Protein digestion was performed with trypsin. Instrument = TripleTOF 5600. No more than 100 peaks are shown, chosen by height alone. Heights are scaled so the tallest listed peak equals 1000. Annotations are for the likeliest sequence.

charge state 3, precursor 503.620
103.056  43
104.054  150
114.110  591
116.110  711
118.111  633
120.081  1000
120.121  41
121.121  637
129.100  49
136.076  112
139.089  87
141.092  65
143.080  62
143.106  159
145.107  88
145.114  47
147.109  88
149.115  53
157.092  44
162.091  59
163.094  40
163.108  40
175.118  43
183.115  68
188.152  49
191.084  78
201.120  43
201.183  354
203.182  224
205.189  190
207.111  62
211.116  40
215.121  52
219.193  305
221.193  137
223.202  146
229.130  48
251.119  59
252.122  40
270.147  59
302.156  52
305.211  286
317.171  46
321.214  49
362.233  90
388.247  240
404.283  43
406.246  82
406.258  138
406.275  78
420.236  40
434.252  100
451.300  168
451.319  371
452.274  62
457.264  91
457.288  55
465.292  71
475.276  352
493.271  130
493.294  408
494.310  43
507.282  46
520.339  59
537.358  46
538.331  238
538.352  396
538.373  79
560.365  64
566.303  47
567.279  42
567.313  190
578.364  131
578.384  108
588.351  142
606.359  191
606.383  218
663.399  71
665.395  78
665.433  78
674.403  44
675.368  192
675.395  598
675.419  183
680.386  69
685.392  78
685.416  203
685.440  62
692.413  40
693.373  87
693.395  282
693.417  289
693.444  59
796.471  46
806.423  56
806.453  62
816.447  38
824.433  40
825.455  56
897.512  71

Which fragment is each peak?
451.319 -> y1; 538.352 -> y2; 685.416 -> y3; 816.447 -> y4; 406.258 -> b1; 493.294 -> b2; 606.383 -> b3; 693.417 -> b4; 824.433 -> b5; 520.339 -> y2-H2O; 475.276 -> b2-H2O; 675.395 -> b4-H2O; 806.453 -> b5-H2O; 465.292 -> a2; 578.384 -> a3; 104.054 -> imm M; 305.211 -> whole tag; 114.110 -> reporter ion; 116.110 -> reporter ion; 118.111 -> reporter ion; 120.121 -> reporter ion; 121.121 -> reporter ion

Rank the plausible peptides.
[iTRAQ8plex]-TSLSMFSK[iTRAQ8plex]
Confidence: 99%
Next best: n/a

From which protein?
Sorting nexin-2 (SNX2, A0ABI7YB64), residues 212 to 219.